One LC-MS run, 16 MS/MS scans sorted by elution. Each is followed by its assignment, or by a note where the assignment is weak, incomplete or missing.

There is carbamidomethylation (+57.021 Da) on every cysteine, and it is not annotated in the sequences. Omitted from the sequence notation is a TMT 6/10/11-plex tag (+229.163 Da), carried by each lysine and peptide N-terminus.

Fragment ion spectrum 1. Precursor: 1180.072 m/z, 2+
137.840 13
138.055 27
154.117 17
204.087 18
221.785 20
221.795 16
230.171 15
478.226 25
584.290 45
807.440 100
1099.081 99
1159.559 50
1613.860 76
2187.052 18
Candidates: {"S[+79.9663]M[+15.9949]SDPKPLSPTADESSR": 0.35, "SM[+15.9949]S[+79.9663]DPKPLSPTADESSR": 0.25, "other": 0.40}
Same sequence; the site is what is uncertain.
Identified fragments (first sequence): y13^2 807.440, y13 1613.860, y11 1159.559, y4 478.226, intact tag 230.171

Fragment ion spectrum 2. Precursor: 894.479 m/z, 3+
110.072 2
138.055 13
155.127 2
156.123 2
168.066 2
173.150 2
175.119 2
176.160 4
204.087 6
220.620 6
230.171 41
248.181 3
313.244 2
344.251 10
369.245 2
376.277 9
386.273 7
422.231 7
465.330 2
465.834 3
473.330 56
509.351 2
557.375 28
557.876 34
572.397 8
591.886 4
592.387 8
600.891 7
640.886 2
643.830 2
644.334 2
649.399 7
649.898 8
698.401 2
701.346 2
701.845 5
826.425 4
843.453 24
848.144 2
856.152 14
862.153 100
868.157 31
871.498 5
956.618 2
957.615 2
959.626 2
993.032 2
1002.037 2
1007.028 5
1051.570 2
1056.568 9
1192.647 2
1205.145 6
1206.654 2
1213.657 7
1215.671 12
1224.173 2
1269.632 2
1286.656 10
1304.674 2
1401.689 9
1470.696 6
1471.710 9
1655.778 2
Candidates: {"RSPSADQSLDDS[+79.9663]PSKVPK": 0.98}
Modified residues: phosphorylation on S12
Identified fragments: y2 473.330, intact tag 230.171, y6^2 13C 557.876, y6^2 557.375, b6 843.453, b10 1286.656, b12-H3PO4 13C 1471.710, b11 1401.689, y1 376.277, y8-H3PO4^2 13C 649.898, y3 572.397, b1 386.273, y8-H3PO4^2 649.399, b6^2 422.231, b12-H3PO4 1470.696, b6-NH3 826.425, y7-H3PO4^2 591.886, y4^2 13C 465.834, b10^2 13C 644.334, y4^2 465.330, b10^2 643.830, b11^2 701.346, b10-NH3 1269.632

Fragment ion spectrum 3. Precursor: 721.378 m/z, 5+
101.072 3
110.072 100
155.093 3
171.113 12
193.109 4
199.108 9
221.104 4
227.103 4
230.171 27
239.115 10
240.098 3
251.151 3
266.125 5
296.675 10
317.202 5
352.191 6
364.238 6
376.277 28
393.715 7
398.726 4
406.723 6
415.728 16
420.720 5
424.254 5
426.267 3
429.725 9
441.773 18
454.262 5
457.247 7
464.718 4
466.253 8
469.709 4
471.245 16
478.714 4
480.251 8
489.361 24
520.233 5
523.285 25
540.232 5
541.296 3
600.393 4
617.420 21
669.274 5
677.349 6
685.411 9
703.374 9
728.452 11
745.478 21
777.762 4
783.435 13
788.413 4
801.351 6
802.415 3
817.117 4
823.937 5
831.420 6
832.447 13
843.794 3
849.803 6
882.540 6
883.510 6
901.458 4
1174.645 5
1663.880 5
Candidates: {"SHS[+79.9663]PTHTPTPETKPPTEDELHQQIK": 0.85, "SHSPT[+79.9663]HTPTPETKPPTEDELHQQIK": 0.15}
Same sequence; the site is what is uncertain.
Modified residues: phosphorylation on S3
Identified fragments (first sequence): imm. H 110.072, y1 376.277, intact tag 230.171, b3-H3PO4 523.285, y2 489.361, y4 745.478, y3 617.420, y5^2 441.773, y16^3 783.435, y12^2 832.447, internal PT-CO 171.113, y4-NH3 728.452, internal TH 239.115, internal PT 199.108, internal PETK 685.411, b6-H3PO4^2 429.725, b7-H3PO4^2 480.251, internal PTPETK 883.510, y5 882.540, b5-H2O 801.351, b1 317.202, y12 1663.880, b2 454.262, internal PPTEDE 669.274, internal HQ 266.125, y12-NH3^2 823.937, b7-H2O^2 520.233, internal PPTED 540.232, y16^2 1174.645, internal TH-H2O 221.104, y3-NH3 600.393, y17^3 817.117, b6^2 478.714, b6-H2O^2 469.709, internal PE 227.103, imm. Q 101.072, internal LH 251.151, a2 426.267

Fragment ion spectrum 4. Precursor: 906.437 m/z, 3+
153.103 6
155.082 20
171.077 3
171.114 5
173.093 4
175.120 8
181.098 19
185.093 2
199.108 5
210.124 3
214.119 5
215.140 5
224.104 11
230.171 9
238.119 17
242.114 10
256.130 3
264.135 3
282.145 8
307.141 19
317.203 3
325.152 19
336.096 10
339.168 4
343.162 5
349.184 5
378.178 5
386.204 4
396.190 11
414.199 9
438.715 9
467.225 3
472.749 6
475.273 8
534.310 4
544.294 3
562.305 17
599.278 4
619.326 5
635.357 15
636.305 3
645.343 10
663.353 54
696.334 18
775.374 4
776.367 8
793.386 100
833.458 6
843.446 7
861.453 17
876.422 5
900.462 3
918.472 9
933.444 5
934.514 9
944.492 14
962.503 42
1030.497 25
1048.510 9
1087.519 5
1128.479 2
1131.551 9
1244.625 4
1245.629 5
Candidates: {"SGTSTPTTPGSTAITPGT[+79.9663]PPSYSSR": 0.99}
Modified residues: phosphorylation on T18
Identified fragments: y7 793.386, b5 663.353, b8 962.503, y10-H3PO4 1030.497, internal PG 155.082, internal TP-H2O 181.098, y6 696.334, internal TPG-H2O 238.119, b7 861.453, b4 562.305, a5 635.357, b8-H2O 944.492, internal PGS-H2O 224.104, internal PGS 242.114, b5-H2O 645.343, internal PGT[+79.9663] 336.096, y8-H3PO4^2 438.715, intact tag 230.171, internal PGSTA 414.199, y11-H3PO4 1131.551, b3 475.273, internal PPS 282.145, y7-NH3 776.367, y1 175.120, b7-H2O 843.446, a7 833.458, y12-H3PO4 13C 1245.629, y9-H3PO4 933.444, internal TP 199.108, internal TPGS 343.162, internal IT 215.140, internal TP-CO 171.114, y3 349.184, y8-H3PO4 876.422, y5 599.278, y7-H2O 775.374, y12-H3PO4 1244.625, a4 534.310, internal TA 173.093, b1 317.203, internal PPS-H2O 264.135, internal TPG 256.130, b4-H2O 544.294, y9-H3PO4^2 467.225, y10 1128.479, internal PS 185.093

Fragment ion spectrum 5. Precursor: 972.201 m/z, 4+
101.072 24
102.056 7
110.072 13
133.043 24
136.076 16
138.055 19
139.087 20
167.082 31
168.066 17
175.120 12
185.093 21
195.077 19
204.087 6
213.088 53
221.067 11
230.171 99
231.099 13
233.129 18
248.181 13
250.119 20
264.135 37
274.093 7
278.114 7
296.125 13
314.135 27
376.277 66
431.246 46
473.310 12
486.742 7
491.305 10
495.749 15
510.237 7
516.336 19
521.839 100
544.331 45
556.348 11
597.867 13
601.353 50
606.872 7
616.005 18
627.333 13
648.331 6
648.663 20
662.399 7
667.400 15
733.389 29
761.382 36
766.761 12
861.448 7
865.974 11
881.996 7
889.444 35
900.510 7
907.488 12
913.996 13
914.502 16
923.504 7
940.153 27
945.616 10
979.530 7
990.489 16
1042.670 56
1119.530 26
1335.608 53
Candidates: {"GGSLGCQTETDPDTQS[+79.9663]PPYM[+15.9949]GATS[+79.9663]PPKDK": 0.55, "GGSLGCQTETDPDTQSPPY[+79.9663]M[+15.9949]GATS[+79.9663]PPKDK": 0.25, "GGSLGCQTETDPDT[+79.9663]QSPPYM[+15.9949]GATS[+79.9663]PPKDK": 0.10}
Same sequence; the site is what is uncertain.
Identified fragments (first sequence): y5^2 521.839, intact tag 230.171, y1 376.277, y5 1042.670, internal DP 213.088, b11 1335.608, b5 601.353, b3 431.246, b4 544.331, b6 761.382, b7 889.444, a6 733.389, internal TDP 314.135, b9 1119.530, imm. Q 101.072, imm. C(cam) 133.043, internal DP-CO 185.093, a4 516.336, imm. Y 136.076, b8 990.489, internal PPKD 667.400, internal TDP-H2O 296.125, internal TE 231.099, y4^2 473.310, y6-H3PO4^2 556.348, y4 945.616, y2 491.305, y7-H3PO4^2 606.872, a7 861.448, imm. E 102.056, y13^3 648.331

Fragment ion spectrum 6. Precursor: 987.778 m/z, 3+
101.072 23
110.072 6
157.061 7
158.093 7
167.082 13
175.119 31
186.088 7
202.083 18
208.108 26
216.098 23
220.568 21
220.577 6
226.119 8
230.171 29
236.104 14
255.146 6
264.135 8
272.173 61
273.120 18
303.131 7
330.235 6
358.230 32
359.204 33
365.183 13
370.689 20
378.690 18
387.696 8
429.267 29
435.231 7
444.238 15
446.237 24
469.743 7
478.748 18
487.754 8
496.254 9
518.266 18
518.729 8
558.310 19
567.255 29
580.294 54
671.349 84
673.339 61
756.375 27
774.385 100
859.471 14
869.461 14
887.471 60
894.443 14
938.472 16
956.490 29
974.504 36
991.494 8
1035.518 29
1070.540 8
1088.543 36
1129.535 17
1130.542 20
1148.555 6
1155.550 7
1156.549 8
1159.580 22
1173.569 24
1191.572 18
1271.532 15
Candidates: {"QAEDTISNASSQLSS[+79.9663]PPTS[+79.9663]PQSSPR": 0.70, "QAEDTISNASSQLS[+79.9663]SPPTS[+79.9663]PQSSPR": 0.10, "QAEDTISNASSQLSS[+79.9663]PPT[+79.9663]SPQSSPR": 0.05, "QAEDTISNASS[+79.9663]QLSSPPTS[+79.9663]PQSSPR": 0.05}
Same sequence; the site is what is uncertain.
Identified fragments (first sequence): b5 774.385, y6 671.349, y2 272.173, b4 673.339, b6 887.471, b8 1088.543, b7 974.504, y3 359.204, b1 358.230, y1 175.119, intact tag 230.171, y10^2 567.255, y10-H3PO4 1035.518, b7-H2O 956.490, b2 429.267, b5-H2O 756.375, y4 446.237, imm. Q 101.072, internal SQ 216.098, b9 1159.580, y7-H3PO4^2 370.689, b3 558.310, y10-H3PO4^2 518.266, internal SNA 273.120, internal SN 202.083, y9-H3PO4 938.472, a6 859.471, b6-H2O 869.461, y9^2 518.729, internal PQ 226.119, b8-H2O 1070.540, internal SSQ 303.131, internal NA 186.088, y1-NH3 158.093, y9-H3PO4^2 469.743, y2-NH3 255.146, a1 330.235

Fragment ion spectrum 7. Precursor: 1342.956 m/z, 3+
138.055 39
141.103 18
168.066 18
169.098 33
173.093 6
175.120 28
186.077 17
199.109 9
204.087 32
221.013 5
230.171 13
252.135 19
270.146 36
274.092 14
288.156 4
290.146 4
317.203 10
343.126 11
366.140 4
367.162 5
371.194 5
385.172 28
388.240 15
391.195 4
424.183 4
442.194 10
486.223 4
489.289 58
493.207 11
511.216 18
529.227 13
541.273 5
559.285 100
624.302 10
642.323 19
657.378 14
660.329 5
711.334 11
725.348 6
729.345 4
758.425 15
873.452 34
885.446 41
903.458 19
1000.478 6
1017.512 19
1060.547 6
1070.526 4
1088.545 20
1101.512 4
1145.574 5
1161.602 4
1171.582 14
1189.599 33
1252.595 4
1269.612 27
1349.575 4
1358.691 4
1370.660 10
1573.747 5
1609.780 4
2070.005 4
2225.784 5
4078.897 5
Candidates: {"SATPATDGSATPATDGSVTPATDGSITPATDGSVT[+79.9663]PATDR": 0.55, "SATPATDGSATPATDGSVTPATDGSITPATDGS[+79.9663]VTPATDR": 0.40}
Same sequence; the site is what is uncertain.
Identified fragments (first sequence): y5 559.285, b3 489.289, y9-H3PO4 885.446, internal ATP 270.146, b7 873.452, internal PA 169.098, b11 1189.599, y1 175.120, internal PATD 385.172, y13-H3PO4 1269.612, b10 1088.545, internal ATP-H2O 252.135, b9 1017.512, y6-H3PO4 642.323, internal PA-CO 141.103, b2 388.240, b6 758.425, b5 657.378, b11-H2O 1171.582, intact tag 230.171, internal PATDGS 529.227, internal PATDG 442.194, y14-H3PO4 1370.660, b1 317.203, internal TP 199.109, y10-H3PO4 1000.478, internal AT 173.093, a10 1060.547, y5-H2O 541.273, internal TPAT 371.194, b15 1573.747, y11-H3PO4 1101.512, y3 391.195, a11 1161.602, y13-H2O 1349.575, internal SVT 288.156, y2 290.146, b10-H2O 1070.526

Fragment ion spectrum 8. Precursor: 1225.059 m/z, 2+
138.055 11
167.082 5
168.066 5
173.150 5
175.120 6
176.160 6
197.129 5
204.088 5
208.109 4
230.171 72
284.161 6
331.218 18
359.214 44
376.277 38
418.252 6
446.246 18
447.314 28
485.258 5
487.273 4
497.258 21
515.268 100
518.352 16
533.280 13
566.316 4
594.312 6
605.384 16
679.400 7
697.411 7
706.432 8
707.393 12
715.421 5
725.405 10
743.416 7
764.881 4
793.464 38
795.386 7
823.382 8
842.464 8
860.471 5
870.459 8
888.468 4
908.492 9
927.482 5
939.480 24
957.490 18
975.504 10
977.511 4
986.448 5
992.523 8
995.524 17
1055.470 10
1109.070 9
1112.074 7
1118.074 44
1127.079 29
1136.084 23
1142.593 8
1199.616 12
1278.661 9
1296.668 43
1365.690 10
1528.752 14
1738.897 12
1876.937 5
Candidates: {"ESS[+79.9663]PLYS[+79.9663]PGFSDSTSAAK": 0.99}
Modified residues: phosphorylation on S3 and phosphorylation on S7
Identified fragments: b3-H3PO4 515.268, intact tag 230.171, b1 359.214, y11 1296.668, y1 376.277, y6 793.464, y2 447.314, b2 446.246, a1 331.218, y8 995.524, y3 518.352, y4 605.384, y13-H3PO4 1528.752, y15-H3PO4 1738.897, y10 1199.616, y12-H3PO4 1365.690, b7-H3PO4 1055.470, b5-H3PO4 725.405, y7 908.492, y11-H2O 1278.661, b5 823.382, y5 706.432, y9 1142.593, a5 795.386, a2 418.252, b6 986.448, b6-H3PO4 888.468, y13-H3PO4^2 764.881, y8-H2O 977.511

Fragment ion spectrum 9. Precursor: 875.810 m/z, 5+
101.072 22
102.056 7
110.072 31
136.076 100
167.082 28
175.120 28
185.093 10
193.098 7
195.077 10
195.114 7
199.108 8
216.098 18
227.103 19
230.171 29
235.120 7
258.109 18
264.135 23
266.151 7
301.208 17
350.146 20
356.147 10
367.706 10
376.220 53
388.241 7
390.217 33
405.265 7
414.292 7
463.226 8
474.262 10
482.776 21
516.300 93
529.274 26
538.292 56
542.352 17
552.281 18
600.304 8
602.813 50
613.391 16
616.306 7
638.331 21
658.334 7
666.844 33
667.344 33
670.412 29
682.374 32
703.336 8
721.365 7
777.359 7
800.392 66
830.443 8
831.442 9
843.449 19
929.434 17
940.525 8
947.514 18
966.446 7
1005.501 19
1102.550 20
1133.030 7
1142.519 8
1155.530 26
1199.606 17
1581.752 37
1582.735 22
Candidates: {"ASQPS[+79.9663]PPAQEAGYSTLAQSYTPDHPSELPEEPSSPQER": 0.90}
Modified residues: phosphorylation on S5
Identified fragments: imm. Y 136.076, b3 516.300, y7 800.392, y14 1581.752, b5-H3PO4 682.374, imm. H 110.072, intact tag 230.171, y1 175.120, y10 1155.530, y4 529.274, imm. Q 101.072, internal PDH 350.146, b8-H3PO4 947.514, internal EAG 258.109, b1 301.208, y8 929.434, internal PEE 356.147, y6 703.336, y5 616.306, b2 388.241, internal PPA 266.151, imm. E 102.056

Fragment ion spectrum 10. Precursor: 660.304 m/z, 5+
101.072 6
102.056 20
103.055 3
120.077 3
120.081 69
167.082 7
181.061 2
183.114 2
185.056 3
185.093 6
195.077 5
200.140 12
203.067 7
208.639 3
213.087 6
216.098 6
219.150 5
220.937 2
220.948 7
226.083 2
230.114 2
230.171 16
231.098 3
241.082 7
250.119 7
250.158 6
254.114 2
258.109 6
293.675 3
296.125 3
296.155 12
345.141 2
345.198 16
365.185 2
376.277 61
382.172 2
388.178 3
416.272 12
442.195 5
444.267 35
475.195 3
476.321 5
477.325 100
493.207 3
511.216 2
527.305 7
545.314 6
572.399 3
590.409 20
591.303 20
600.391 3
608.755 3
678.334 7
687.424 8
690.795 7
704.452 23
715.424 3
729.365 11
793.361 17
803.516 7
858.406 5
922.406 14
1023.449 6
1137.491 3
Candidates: {"DVM[+15.9949]SDETNNEETES[+79.9663]PSQEFVNITK": 0.75, "DVM[+15.9949]SDETNNEETESPS[+79.9663]QEFVNITK": 0.15, "DVM[+15.9949]SDETNNEET[+79.9663]ESPSQEFVNITK": 0.10}
Same sequence; the site is what is uncertain.
Identified fragments (first sequence): y2 477.325, imm. F 120.081, y1 376.277, b2 444.267, y4 704.452, b3 591.303, imm. E 102.056, y3 590.409, b5 793.361, intact tag 230.171, b1 345.198, b6 922.406, a2 416.272, b5-CH4SO 729.365, y4-NH3 687.424, b3-CH4SO 527.305, y5 803.516, internal SD 203.067, b4 678.334, internal PS-H2O 167.082, internal TN 216.098, imm. Q 101.072, internal PS 185.093, internal ET-H2O 213.087, internal QE 258.109, b7 1023.449, internal PSQE 442.195, b6-CH4SO 858.406, b8 1137.491, internal ET 231.098, y3-H2O 572.399, internal SD-H2O 185.056, internal QE-CO 230.114, internal ETN 345.141

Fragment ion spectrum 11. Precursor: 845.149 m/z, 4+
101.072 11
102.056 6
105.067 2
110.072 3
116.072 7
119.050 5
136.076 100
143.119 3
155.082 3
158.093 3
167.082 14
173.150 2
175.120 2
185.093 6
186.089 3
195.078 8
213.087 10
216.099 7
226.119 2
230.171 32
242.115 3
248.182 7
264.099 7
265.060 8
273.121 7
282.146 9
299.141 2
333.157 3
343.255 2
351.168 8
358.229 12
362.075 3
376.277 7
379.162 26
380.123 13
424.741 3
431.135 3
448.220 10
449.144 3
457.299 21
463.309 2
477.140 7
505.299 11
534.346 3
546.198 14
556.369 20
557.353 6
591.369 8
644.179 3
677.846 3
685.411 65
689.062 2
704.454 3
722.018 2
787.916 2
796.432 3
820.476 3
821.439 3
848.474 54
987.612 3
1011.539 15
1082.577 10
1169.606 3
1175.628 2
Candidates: {"QVVEYYASQGISPGAPRPSTPAM[+15.9949]TPS[+79.9663]PS[+79.9663]P": 0.75, "QVVEYYASQGIS[+79.9663]PGAPRPSTPAM[+15.9949]TPSPS[+79.9663]P": 0.05, "other": 0.20}
Same sequence; the site is what is uncertain.
Identified fragments (first sequence): imm. Y 136.076, b4 685.411, b5 848.474, intact tag 230.171, b2 457.299, b3 556.369, b6 1011.539, y5-H3PO4 546.198, y3 380.123, b1 358.229, imm. Q 101.072, b7 1082.577, y3-H3PO4 282.146, y2-H2O 265.060, internal SQ 216.099, y1 116.072, internal SQG 273.121, y2-H3PO4 185.093, imm. E 102.056, internal QG 186.089, internal PG 155.082, b8 1169.606, y4-H3PO4 449.144, a5 820.476, y5 644.179, internal QG-CO 158.093, internal SPG 242.115, internal PGA 226.119

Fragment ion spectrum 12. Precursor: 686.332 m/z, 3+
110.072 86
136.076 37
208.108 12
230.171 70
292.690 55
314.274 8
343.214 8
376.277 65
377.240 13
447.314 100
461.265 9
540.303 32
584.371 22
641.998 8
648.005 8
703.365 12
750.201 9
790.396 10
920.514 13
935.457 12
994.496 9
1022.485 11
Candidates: {"FYYSSGSSS[+79.9663]PTHAK": 0.30, "FYYSS[+79.9663]GSSSPTHAK": 0.20, "FYYSSGS[+79.9663]SSPTHAK": 0.20, "FYYSSGSS[+79.9663]SPTHAK": 0.20}
Same sequence; the site is what is uncertain.
Identified fragments (first sequence): y2 447.314, imm. H 110.072, intact tag 230.171, y1 376.277, y3^2 292.690, imm. Y 136.076, b2 540.303, y3 584.371, b1 377.240, b3 703.365, b4 790.396, y4^2 343.214

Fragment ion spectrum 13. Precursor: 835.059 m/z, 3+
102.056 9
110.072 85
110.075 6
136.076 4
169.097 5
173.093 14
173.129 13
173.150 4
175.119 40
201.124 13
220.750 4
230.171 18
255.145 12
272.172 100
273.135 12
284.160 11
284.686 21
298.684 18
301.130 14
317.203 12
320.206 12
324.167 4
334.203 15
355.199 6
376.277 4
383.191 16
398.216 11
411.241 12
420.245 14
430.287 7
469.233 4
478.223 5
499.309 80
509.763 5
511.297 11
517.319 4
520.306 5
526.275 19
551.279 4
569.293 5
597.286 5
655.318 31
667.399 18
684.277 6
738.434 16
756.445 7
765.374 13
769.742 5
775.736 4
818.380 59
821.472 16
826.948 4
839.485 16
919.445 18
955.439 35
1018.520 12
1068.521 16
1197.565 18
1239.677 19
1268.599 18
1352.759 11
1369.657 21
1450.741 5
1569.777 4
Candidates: {"SLS[+79.9663]PAATVTAELHYEQGS[+79.9663]PR": 0.99}
Modified residues: phosphorylation on S3 and phosphorylation on S18
Identified fragments: y2 272.172, imm. H 110.072, b3-H3PO4 499.309, y7-H3PO4 818.380, y1 175.119, y8-H3PO4 955.439, y6-H3PO4 655.318, y12-H3PO4 1369.657, y5-H3PO4 526.275, b11-H3PO4 1239.677, y11-H3PO4 1268.599, b5-H3PO4 667.399, intact tag 230.171, b7-H2O 919.445, y10-H3PO4 1197.565, b6-H3PO4 738.434, b7-H3PO4 839.485, y9-H3PO4 1068.521, internal AT 173.093, internal HY 301.130, internal TV-CO 173.129, b5 765.374, internal TV 201.124, internal HY-CO 273.135, y2-NH3 255.145, b1 317.203, b8-H2O 1018.520, y4-H3PO4 398.216, b12-H3PO4 1352.759, imm. E 102.056, b2 430.287, y8-H3PO4^2 478.223, b3 597.286, internal PA 169.097, b12 1450.741, a3 569.293, b13-H2O 1569.777, b14-H3PO4^2 826.948, imm. Y 136.076

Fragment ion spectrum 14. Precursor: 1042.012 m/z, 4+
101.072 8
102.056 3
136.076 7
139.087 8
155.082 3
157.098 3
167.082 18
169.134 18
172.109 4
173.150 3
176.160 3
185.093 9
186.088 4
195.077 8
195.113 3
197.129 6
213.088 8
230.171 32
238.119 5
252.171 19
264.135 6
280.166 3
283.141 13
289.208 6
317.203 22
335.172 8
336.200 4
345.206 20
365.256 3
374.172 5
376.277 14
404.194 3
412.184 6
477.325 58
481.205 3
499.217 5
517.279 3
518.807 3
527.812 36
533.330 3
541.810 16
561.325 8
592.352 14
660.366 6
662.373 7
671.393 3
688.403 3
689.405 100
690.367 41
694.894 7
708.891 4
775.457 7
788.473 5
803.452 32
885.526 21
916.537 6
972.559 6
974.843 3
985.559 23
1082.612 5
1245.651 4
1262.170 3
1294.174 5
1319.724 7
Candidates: {"SPFEIIS[+79.9663]PPAS[+79.9663]PPEM[+15.9949]TGQRVPSAPGQESPVPDTK": 0.65, "SPFEIIS[+79.9663]PPASPPEM[+15.9949]TGQRVPS[+79.9663]APGQESPVPDTK": 0.15, "SPFEIIS[+79.9663]PPASPPEM[+15.9949]T[+79.9663]GQRVPSAPGQESPVPDTK": 0.05, "other": 0.15}
Same sequence; the site is what is uncertain.
Identified fragments (first sequence): y4 689.405, y2 477.325, b4 690.367, b5 803.452, intact tag 230.171, b7-H3PO4 985.559, b1 317.203, y6 885.526, y4^2 345.206, internal VP-CO 169.134, internal PS-H2O 167.082, y1 376.277, y3 592.352, internal PGQ 283.141, internal PS 185.093, internal PD 213.088, b3 561.325, imm. Q 101.072, a4 662.373, a5 775.457, y7 972.559, internal VP 197.129, internal PGQE 412.184, b6 916.537, a1 289.208, y5 788.473, internal PGQES 499.217, internal PFE 374.172, b8-H3PO4 1082.612, y4-H2O^2 336.200, internal GQ 186.088, internal PS-CO 157.098, a3 533.330, imm. E 102.056, internal PG 155.082, y4-H2O 671.393, internal PP 195.113

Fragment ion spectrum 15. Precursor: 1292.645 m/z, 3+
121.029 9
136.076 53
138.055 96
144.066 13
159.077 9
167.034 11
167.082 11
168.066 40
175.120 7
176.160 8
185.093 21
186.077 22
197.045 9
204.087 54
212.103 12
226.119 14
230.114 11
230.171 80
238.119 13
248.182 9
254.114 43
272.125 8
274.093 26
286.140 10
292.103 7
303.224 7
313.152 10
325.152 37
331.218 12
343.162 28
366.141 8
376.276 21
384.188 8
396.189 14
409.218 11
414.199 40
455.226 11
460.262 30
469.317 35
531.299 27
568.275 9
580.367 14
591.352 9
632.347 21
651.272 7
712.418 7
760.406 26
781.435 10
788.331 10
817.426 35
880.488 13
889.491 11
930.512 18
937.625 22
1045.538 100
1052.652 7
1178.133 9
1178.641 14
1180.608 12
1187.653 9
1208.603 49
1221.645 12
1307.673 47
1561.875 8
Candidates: {"TEATQGLDYVPSAGTIS[+79.9663]PTSS[+79.9663]LEEDKGFK": 0.25, "TEATQGLDYVPSAGTIS[+79.9663]PTS[+79.9663]SLEEDKGFK": 0.20, "TEATQGLDYVPSAGTIS[+79.9663]PT[+79.9663]SSLEEDKGFK": 0.15, "TEATQGLDYVPS[+79.9663]AGTISPTSS[+79.9663]LEEDKGFK": 0.05, "other": 0.35}
Same sequence; the site is what is uncertain.
Identified fragments (first sequence): b8 1045.538, intact tag 230.171, imm. Y 136.076, b9 1208.603, b10 1307.673, internal QGLD 414.199, y4^2 469.317, b6 817.426, b2 460.262, b3 531.299, b5 760.406, y4 937.625, y1 376.276, internal PS 185.093, b4 632.347, b7 930.512, y3 580.367, a9 1180.608, internal TQ-H2O 212.103, b1 331.218, internal PS-H2O 167.082, internal TQ 230.114, y12-H3PO4^2 889.491, internal GLD 286.140, internal PSAG 313.152, y6^2 591.352, internal SA 159.077, y8^2 712.418, a1 303.224, y5 1052.652

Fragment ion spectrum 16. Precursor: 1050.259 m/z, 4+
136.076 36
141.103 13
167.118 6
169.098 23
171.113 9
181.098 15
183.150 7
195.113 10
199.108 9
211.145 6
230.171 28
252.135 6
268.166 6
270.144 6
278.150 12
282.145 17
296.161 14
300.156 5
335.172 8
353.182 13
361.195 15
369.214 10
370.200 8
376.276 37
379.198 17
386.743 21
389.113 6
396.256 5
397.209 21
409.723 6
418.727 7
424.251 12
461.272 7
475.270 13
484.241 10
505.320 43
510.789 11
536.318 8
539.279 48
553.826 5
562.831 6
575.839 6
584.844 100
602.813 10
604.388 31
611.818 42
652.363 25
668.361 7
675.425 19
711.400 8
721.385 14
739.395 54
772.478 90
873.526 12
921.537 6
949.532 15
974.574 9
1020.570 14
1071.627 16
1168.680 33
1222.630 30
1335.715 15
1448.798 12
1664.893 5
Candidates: {"GHDLSPLASDILTNTS[+79.9663]GSM[+15.9949]DEGDDYLPPTTPAVEK": 0.30, "GHDLSPLASDILTNTSGS[+79.9663]M[+15.9949]DEGDDYLPPTTPAVEK": 0.30, "GHDLSPLASDILTNT[+79.9663]SGSM[+15.9949]DEGDDYLPPTTPAVEK": 0.20, "GHDLSPLASDILT[+79.9663]NTSGSM[+15.9949]DEGDDYLPPTTPAVEK": 0.15}
Same sequence; the site is what is uncertain.
Identified fragments (first sequence): y9^2 584.844, y5 772.478, b5 739.395, b3 539.279, y2 505.320, b10^2 611.818, y1 376.276, imm. Y 136.076, y9 1168.680, y3 604.388, b10 1222.630, intact tag 230.171, b4 652.363, internal PA 169.098, internal PPTT 397.209, y5^2 386.743, y4 675.425, internal PTT-H2O 282.145, y8 1071.627, b11 1335.715, internal PT-H2O 181.098, b5-H2O^2 361.195, b7 949.532, internal PPT 296.161, b5-H2O 721.385, b8 1020.570, b7^2 475.270, internal PA-CO 141.103, internal PPT-H2O 278.150, b12 1448.798, y6 873.526, b2 424.251, b8^2 510.789, internal PP 195.113, internal PLASD 484.241, b10-H2O^2 602.813, internal SPLA 369.214, internal PT 199.108, y7 974.574, internal AV 171.113, a5 711.400, y8^2 536.318, b5^2 370.200, b6^2 418.727, internal PL-CO 183.150, b11^2 668.361, b6-H2O^2 409.723, a7 921.537, internal PP-CO 167.118, internal PL 211.145, internal PAV 268.166, y9-H2O^2 575.839, b3^2 270.144, a2 396.256, internal PTT 300.156

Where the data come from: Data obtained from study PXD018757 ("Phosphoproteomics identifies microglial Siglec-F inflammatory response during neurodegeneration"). Sample from Mus musculus. Sample conditions: method: TMT labelled, phosphopeptide enrichment, LC-MS/MS. Protein cleavage by trypsin. The data were collected using HCD fragmentation.